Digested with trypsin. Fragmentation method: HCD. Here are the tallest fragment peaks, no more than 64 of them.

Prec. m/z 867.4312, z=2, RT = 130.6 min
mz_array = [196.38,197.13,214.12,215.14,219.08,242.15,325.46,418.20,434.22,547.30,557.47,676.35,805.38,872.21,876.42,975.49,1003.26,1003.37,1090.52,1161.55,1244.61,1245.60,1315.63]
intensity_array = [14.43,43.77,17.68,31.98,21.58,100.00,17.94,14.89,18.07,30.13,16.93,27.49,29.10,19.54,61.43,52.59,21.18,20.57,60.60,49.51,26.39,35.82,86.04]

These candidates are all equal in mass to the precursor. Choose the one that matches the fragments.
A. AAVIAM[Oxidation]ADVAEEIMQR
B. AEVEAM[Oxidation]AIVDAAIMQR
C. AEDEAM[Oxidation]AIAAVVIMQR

It is A, AAVIAM[Oxidation]ADVAEEIMQR. A count of matched b and y ions gives 9 for A, 2 for B and 2 for C.

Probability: 0.99
Interpreted peaks:
* 219.08 = int AM[Oxidation]
* 242.15 = b3
* 434.22 = y3
* 547.30 = y4
* 676.35 = y5
* 805.38 = y6
* 876.42 = y7
* 975.49 = y8
* 1090.52 = y9
* 1161.55 = y10
* 1315.63 = y12-CH4SO